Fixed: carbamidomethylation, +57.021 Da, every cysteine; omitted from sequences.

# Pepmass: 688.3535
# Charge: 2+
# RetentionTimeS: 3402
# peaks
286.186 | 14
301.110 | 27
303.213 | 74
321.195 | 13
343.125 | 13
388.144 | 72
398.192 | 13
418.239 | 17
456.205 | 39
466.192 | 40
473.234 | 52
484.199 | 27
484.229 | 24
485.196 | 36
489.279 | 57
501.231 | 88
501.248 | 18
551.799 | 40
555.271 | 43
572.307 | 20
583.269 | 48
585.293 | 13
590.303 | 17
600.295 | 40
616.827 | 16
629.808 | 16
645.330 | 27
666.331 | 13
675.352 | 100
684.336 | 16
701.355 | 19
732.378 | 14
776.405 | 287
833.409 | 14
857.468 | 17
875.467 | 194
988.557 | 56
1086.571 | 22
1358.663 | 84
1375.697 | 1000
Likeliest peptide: SGENLVTWADKR
Match probability: 0.99
Not ruled out: none found
Modified residues: none | Calculated monoisotopic mass: 1374.6892 Da | Mass error: +2.4 ppm | Residues whose order the peaks leave open: S1-E3, K11-R12
Ions assigned:
286.19  y(2)-NH3
301.11  int GEN
303.21  y(2)
388.14  b(4)
418.24  y(3)
473.23  a(5)
484.20  b(5)-NH3
489.28  y(4)
501.23  b(5)
551.80  y(9)^2
583.27  b(6)-NH3
600.30  b(6)
675.35  y(5)
701.36  b(7)
776.41  y(6)
857.47  y(7)-H2O
875.47  y(7)
988.56  y(8)
1375.70  precursor

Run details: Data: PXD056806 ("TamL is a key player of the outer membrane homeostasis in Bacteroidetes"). The sample was obtained from Flavobacterium johnsoniae. Sample conditions: medium: CYE medium. The proteins had been digested by trypsin. Data were collected on timsTOF Pro.